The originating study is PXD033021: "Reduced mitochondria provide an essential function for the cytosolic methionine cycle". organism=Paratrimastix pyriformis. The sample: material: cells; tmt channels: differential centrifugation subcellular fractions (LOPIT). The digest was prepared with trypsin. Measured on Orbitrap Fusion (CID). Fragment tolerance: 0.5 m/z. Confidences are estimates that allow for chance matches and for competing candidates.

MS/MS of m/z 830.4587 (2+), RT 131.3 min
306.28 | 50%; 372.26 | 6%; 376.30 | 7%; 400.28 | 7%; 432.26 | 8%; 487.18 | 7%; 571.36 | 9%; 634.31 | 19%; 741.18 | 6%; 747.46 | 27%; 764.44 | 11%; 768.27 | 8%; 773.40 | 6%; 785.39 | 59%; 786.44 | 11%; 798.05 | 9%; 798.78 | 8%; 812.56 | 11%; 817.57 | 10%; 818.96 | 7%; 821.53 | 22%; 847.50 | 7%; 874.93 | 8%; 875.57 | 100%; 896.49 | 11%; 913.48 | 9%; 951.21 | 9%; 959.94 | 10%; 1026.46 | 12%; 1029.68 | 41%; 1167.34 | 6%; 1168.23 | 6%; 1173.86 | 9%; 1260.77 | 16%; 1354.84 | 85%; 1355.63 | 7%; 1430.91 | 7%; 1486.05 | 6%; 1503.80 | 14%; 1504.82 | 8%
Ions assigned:
306.28  y2 +MR
785.39  y7
913.48  y8 +Q
1026.46  y9 +L
1173.86  y10 +F
1260.77  y11 +S
400.28  b2 +[TMT6plex]-GL
487.18  b3 +S
634.31  b4 +F
747.46  b5 +L
875.57  b6 +Q
1029.68  b8 +PG
1354.84  b11 +PLD
1486.05  b12 +M
896.49  y8-NH3
372.26  a2
847.50  a6
821.53  precursor-H2O++
786.44  y7 13C
Ranked matches: {"[TMT6plex]-GLSFLQPGPLDMR": "secure, 99%"}
Modified residues: a TMT 6/10/11-plex tag on the N-terminus
Formula: C72[13C]4H123N18[15N]O20S
Precursor mass error: +0.7 ppm
Matched intensity: 74%
Cleavages seen: 8 of 12
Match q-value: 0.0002
Precursor neutral mass: 1658.903 Da